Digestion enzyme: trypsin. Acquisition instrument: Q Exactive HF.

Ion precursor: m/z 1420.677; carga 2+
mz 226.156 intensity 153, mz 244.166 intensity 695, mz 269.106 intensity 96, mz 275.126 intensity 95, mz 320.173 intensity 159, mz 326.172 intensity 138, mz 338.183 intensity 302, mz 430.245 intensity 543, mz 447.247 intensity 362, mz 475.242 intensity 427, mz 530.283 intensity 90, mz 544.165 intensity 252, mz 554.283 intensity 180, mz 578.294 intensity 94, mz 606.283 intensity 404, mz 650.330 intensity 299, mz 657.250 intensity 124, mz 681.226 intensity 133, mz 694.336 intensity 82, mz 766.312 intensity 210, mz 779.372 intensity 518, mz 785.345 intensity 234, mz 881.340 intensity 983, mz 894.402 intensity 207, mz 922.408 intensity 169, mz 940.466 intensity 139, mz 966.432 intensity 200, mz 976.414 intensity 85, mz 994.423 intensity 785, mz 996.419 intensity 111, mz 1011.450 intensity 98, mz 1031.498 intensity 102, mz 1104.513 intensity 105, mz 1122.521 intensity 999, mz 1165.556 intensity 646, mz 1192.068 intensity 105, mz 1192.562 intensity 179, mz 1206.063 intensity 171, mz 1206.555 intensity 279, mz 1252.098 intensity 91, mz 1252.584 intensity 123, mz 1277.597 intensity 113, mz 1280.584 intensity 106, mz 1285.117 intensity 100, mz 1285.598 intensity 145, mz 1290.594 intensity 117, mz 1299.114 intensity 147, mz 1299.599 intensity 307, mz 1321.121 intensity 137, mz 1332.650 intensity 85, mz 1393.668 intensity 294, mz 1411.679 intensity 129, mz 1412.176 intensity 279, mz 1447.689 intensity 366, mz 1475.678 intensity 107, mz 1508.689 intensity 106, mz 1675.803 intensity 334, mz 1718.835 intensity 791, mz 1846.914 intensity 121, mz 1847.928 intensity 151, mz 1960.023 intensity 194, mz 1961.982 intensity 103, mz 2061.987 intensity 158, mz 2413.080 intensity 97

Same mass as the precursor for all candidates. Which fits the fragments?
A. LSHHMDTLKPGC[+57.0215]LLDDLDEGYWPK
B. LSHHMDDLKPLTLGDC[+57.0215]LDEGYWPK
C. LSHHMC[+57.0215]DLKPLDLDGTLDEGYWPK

C, peptide LSHHMC[+57.0215]DLKPLDLDGTLDEGYWPK.

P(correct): 99%
Ions assigned:
226.156	y2-H2O
244.166	y2
269.106	internal-HM
275.126	internal-HH
320.173	b3-H2O
326.172	internal-PLD
338.183	b3
430.245	y3
447.247	a4
475.242	b4
544.165	internal-HMC[+57.0215]D
554.283	internal-PLDLD
606.283	b5
650.330	y5
766.312	b6
779.372	y6
881.340	b7
894.402	y7
966.432	a8
976.414	b8-H2O
994.423	b8
1031.498	b18²⁺
1104.513	b9-H2O
1122.521	b9
1165.556	y10
1206.063	b21²⁺
1206.555	b21²⁺+i
1252.098	y21²⁺
1280.584	y11
1290.594	b22-NH3²⁺
1299.114	b22²⁺
1332.650	b11
1393.668	y12
1411.679	prec-H2O²⁺
1412.176	prec-NH3²⁺
1447.689	b12
1508.689	y13
1675.803	b14
1718.835	y15
1846.914	y16
1847.928	y16+i
1960.023	y17
2061.987	b18